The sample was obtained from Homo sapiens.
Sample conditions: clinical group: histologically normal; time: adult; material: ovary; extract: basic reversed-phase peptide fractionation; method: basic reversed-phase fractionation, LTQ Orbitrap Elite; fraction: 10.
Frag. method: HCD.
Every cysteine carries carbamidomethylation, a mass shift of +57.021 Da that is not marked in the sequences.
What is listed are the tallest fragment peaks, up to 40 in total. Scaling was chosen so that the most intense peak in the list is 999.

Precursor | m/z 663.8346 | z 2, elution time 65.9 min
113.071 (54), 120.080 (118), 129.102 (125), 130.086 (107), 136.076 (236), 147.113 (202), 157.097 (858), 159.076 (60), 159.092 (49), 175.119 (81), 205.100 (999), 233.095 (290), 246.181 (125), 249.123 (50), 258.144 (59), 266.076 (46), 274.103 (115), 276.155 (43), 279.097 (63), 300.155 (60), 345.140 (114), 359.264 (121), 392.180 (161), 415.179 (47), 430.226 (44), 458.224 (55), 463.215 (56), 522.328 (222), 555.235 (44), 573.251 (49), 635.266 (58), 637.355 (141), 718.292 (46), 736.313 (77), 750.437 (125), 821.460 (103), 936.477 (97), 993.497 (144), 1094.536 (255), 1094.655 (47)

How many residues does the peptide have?
12 amino acid residues.

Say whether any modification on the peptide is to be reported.
No reportable modification.

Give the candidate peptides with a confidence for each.
#1 TMTGDAIDYLVK, probability 99%

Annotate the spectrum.
y1-18	129.102
y1-17	130.086
Imm-Y	136.076
y1	147.113
int. TG	159.076
a2	205.100
b2	233.095
y2	246.181
int. TGD	274.103
int. DY	279.097
int. DAI	300.155
int. TGDA	345.140
y3	359.264
int. IDY	392.180
int. DAID	415.179
int. AIDY	463.215
y4	522.328
y5	637.355
y6	750.437

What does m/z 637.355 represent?
The peak at m/z 637.355 belongs to y5, i.e. the last 5 residues (DYLVK), charge 1+.